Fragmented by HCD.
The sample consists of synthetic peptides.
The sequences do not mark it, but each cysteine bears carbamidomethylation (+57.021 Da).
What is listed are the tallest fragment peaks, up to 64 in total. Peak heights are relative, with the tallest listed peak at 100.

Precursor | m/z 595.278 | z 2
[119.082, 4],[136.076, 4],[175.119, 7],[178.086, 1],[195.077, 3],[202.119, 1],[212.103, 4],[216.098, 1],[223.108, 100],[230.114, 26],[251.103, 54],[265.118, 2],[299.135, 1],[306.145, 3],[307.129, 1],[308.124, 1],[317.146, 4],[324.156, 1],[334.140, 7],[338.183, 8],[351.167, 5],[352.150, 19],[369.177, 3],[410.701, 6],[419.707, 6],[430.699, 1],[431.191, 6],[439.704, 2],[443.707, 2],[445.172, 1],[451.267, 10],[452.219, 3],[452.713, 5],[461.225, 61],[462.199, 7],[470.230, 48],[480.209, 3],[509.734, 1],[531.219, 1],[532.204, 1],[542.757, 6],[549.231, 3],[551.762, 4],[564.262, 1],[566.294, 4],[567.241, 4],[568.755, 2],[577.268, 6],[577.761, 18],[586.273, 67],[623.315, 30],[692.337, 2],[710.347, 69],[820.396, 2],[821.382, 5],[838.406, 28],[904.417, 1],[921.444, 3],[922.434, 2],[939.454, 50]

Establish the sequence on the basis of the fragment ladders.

Given a precursor m/z of 595.278 and a charge of 2+, the neutral mass equals 1188.541 Da.

y ladder, starting at 19.018 for water plus a proton, read from the C-terminus:
y1 175.119: +156.101 = R
y2 338.183: +163.064 = Y
y3 451.267: +113.084 = L/I
y4 566.294: +115.027 = D
y5 623.315: +57.021 = G
y6 710.347: +87.032 = S
y7 838.406: +128.059 = Q
y8 939.454: +101.048 = T
Remainder from the last y ion to MH+: 250.09 = possibly S + Y

b ladder (N-terminus first), start = proton (1.007):
b2 251.103: +250.096 = possibly S + Y
b3 352.150: +101.047 = T
b4 480.209: +128.059 = Q
b5 567.241: +87.032 = S

Partial sequence: [250.096]TQSGDLYR. L stands for leucine or isoleucine, which have the same mass.

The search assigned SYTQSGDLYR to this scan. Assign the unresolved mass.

250.096: SY, 250.095 by calculation
Whole peptide: calculated 1188.541 Da, measured 1188.541.

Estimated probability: 0.99
Peak labels:
- 136.076: imm(Y)
- 175.119: y1
- 202.119: internal TQ-CO
- 212.103: internal TQ-H2O
- 216.098: internal QS
- 223.108: a2
- 230.114: internal TQ
- 251.103: b2
- 265.118: internal YT
- 299.135: internal TQS-H2O
- 317.146: internal TQS
- 324.156: a3
- 334.140: b3-H2O
- 338.183: y2
- 352.150: b3
- 410.701: y7-H2O²⁺
- 419.707: y7²⁺
- 451.267: y3
- 461.225: y8-H2O²⁺
- 462.199: b4-H2O
- 470.230: y8²⁺
- 480.209: b4
- 542.757: y9-H2O²⁺
- 549.231: b5-H2O
- 551.762: y9²⁺
- 566.294: y4
- 567.241: b5
- 586.273: p-H2O²⁺
- 623.315: y5
- 692.337: y6-H2O
- 710.347: y6
- 820.396: y7-H2O
- 821.382: y7-NH3
- 838.406: y7
- 921.444: y8-H2O
- 922.434: y8-NH3
- 939.454: y8